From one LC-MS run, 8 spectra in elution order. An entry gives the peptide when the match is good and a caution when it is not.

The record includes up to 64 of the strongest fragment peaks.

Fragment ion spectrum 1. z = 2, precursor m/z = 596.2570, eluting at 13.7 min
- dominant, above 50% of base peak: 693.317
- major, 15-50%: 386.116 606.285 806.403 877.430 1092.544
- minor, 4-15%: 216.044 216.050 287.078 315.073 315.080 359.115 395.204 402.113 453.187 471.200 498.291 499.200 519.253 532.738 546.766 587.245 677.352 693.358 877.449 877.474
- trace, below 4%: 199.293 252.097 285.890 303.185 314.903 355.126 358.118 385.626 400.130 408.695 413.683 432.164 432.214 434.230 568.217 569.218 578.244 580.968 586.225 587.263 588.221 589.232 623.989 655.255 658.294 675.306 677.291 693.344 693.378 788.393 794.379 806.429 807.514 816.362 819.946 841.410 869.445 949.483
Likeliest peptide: Y[Phospho]AAISSSEQR
ID confidence: very strong
Could also be: none in contention
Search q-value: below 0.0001 | Protein's organism: Homo sapiens | Observed mass: 1190.499 Da
Peak identities: a1+ 216.044, a2+ 287.078, b2+ 315.073, a3+ 358.118, b3+ 386.116, y3+ 432.214, a4+ 471.200, b4+ 499.200, y4+ 519.253, b5-H2O+ 568.217, b5+ 586.225, prec-H2O++ 587.245, y5+ 606.285, b6-H2O+ 655.255, y6-H2O+ 675.306, y6+ 693.317, y7-H2O+ 788.393, y7+ 806.403, y8+ 877.430

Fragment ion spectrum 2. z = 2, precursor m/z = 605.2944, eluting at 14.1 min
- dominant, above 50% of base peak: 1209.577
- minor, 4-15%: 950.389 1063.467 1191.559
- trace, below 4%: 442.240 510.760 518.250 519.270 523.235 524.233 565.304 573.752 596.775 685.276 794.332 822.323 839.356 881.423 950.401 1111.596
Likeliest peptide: GDRIY[Phospho]HQLK
ID confidence: very strong
Could also be: none in contention
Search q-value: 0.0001 | Protein's organism: Homo sapiens | Observed mass: 1208.574 Da
Peak identities: b4+ 442.240, y7-NH3++ 510.760, y7++ 519.270, b8-H2O++ 523.235, prec-NH3++ 596.775, b5+ 685.276, a6+ 794.332, b6+ 822.323, y6+ 881.423, b7+ 950.389, b8+ 1063.467, prec+ 1209.577

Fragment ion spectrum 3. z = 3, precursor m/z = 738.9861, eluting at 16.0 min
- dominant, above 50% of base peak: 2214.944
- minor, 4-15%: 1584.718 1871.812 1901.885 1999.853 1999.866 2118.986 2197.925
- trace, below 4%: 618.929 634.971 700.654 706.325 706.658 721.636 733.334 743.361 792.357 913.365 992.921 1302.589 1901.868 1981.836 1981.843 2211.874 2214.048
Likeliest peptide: SQQC[Carbamidomethyl]QGNELTRPSASS[Phospho]QEK
ID confidence: very weak
Could also be: SQQC[Carbamidomethyl]QGNELTRPSAS[Phospho]SQEK (very weak); SQQC[Carbamidomethyl]QGNELTRPS[Phospho]ASSQEK (very weak)
Too few site-determining ions to place the modification firmly.
Observed mass: 2213.936 Da
Peak identities, taking the likeliest candidate: prec-H3PO4+++ 706.325, prec-H3PO4+++ 13C 706.658, y14-H3PO4++ 743.361, y14++ 792.357, y8+ 913.365, b11+ 1302.589, y16+ 1871.812, y17-H3PO4+ 1901.885, y17-H2O+ 1981.843, y17+ 1999.853, prec+ 2214.944

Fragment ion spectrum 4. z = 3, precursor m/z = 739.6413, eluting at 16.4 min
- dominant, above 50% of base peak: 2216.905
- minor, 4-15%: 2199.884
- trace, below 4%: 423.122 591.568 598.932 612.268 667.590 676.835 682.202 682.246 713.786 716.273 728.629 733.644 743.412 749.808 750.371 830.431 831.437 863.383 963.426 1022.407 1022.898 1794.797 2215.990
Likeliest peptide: C[Carbamidomethyl]MMAQY[Phospho]NRHDSPEDVKR
ID confidence: strong
Could also be: none in contention
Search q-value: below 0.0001 | Protein's organism: Homo sapiens | Observed mass: 2215.902 Da
Peak identities: b3+ 423.122, y11++ 676.835, prec-H2O+++ 733.644, y6+ 743.412, y7+ 830.431, y15++ 963.426, y14+ 1794.797, prec+ 2216.905

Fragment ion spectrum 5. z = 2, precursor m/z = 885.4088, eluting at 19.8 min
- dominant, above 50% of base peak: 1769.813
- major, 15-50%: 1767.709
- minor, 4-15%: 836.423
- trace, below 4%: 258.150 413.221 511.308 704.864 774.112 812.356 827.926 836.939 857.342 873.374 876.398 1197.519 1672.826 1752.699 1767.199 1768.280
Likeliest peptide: KRPEPSSDY[Phospho]DLSPAK
ID confidence: very weak
Could also be: KRPEPSSDYDLS[Phospho]PAK (very weak)
Too few site-determining ions to place the modification firmly.
Observed mass: 1768.803 Da
Peak identities, taking the likeliest candidate: b4+ 511.308, b14++ 812.356, prec-H3PO4++ 836.423, y7+ 873.374, prec-H2O++ 876.398, prec+ 1769.813

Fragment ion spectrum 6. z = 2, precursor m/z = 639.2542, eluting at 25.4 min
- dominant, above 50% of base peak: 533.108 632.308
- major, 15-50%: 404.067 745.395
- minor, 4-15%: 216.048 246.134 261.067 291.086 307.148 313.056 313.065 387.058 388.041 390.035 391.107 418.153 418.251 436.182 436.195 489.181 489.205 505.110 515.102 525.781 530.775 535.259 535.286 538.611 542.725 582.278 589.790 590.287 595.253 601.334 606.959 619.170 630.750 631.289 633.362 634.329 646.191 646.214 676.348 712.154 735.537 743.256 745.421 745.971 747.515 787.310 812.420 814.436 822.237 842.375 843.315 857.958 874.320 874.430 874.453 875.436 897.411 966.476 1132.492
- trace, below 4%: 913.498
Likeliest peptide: Y[Phospho]C[Carbamidomethyl]ELPVEC[Carbamidomethyl]K
ID confidence: very strong
Could also be: none in contention
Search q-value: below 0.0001 | Observed mass: 1276.494 Da
Peak identities: y2+ 307.148, b2+ 404.067, y3+ 436.182, a3+ 505.110, b3-H2O+ 515.102, b3+ 533.108, y4+ 535.259, y5+ 632.308, b4+ 646.191, b5+ 743.256, y6+ 745.395, y7+ 874.430, y7+ 13C 875.436

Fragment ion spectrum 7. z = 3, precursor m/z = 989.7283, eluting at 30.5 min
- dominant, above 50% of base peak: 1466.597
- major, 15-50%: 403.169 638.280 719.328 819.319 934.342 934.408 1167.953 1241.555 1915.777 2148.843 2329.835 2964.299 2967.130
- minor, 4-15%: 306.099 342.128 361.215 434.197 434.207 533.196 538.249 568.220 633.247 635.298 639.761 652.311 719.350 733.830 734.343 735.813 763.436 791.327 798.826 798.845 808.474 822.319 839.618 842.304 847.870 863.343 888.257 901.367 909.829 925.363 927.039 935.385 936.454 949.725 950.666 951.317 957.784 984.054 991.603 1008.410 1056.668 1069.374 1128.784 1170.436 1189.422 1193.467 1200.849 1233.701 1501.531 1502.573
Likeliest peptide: GDMVTEDADPY[Phospho]VQPEDENYENDSVR
ID confidence: strong
Could also be: none in contention
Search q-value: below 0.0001 | Protein's organism: Homo sapiens | Observed mass: 2966.163 Da
Peak identities: internal-PED 342.128, y3+ 361.215, b4+ 403.169, b6+ 633.247, y6+ 719.328, b8+ 819.319, b9+ 934.342, prec-NH3+++ 984.054, y16-H2O++ 1008.410, y19++ 1167.953, y12+ 1466.597, b13+ 1501.531, y17+ 2148.843, prec+ 2967.130

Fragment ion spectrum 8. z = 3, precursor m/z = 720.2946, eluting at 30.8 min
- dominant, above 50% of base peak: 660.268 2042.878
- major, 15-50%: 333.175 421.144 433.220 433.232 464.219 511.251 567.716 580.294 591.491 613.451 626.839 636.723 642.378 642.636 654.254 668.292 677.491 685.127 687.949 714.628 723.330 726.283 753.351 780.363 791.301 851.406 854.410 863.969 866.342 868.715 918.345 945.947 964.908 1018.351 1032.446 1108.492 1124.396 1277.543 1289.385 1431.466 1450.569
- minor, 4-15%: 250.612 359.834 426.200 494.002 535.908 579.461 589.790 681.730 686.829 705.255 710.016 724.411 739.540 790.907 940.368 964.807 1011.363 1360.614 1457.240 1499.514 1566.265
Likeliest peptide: RFPTDYAS[Phospho]TSEDEFGSNR
ID confidence: weak
Could also be: RFPTDYASTS[Phospho]EDEFGSNR (very weak); RFPTDYAST[Phospho]SEDEFGSNR (very weak)
Too few site-determining ions to place the modification firmly.
Protein's organism: Homo sapiens | Observed mass: 2157.862 Da
Peak identities, taking the likeliest candidate: b7++ 426.200, y4+ 433.220, b9-H3PO4++ 511.251, y5+ 580.294, prec-NH3+++ 714.628, b6+ 780.363, b7+ 851.406, b10-H3PO4+ 1108.492, b12+ 1450.569

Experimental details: Derived from Homo sapiens. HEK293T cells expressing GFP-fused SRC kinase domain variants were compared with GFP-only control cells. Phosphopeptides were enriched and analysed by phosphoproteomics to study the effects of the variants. Recorded for this sample: strain: HEK293T; material: cell lysate; extract: TiO2 phosphopeptide enrichment. The digest was prepared with trypsin.